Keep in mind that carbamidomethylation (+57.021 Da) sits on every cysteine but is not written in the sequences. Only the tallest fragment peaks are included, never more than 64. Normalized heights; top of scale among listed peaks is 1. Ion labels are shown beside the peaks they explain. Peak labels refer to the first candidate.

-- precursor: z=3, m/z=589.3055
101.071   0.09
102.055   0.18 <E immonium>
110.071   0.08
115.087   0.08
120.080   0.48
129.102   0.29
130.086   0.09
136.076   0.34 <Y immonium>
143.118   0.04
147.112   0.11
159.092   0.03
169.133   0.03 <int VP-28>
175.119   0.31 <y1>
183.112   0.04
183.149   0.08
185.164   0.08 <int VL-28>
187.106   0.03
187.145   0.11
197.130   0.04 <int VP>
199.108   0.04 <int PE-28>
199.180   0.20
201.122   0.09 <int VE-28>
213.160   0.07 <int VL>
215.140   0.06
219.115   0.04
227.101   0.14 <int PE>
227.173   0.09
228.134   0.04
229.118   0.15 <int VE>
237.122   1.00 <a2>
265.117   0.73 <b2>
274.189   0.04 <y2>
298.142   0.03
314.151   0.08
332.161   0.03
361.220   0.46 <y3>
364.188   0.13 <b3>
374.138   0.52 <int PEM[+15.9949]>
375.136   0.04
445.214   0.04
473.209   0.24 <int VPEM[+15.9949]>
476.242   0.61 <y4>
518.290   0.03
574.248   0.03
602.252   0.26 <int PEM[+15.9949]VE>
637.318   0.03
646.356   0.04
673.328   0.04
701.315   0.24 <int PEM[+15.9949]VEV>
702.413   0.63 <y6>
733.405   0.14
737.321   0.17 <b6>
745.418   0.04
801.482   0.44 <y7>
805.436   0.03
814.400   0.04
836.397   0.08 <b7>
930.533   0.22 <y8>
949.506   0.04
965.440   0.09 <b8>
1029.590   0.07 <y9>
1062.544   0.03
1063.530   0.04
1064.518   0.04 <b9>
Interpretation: TYVPEM[+15.9949]VEVLIDSVR (secure, 99%)
Elemental formula: C78H128N18O26S | Order taken from the database: T1-Y2, P4-M6

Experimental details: Species of origin: Arabidopsis thaliana. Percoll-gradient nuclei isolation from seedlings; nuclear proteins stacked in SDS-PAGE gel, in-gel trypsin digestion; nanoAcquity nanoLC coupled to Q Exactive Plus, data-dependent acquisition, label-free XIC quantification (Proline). Recorded for this sample: strain: Col-0; material: seedling nuclei; time: 15-day-old seedlings; medium: MS medium with 1% sucrose; extract: nuclear protein extract. The proteins underwent trypsin digestion. The instrument used was Q Exactive Plus.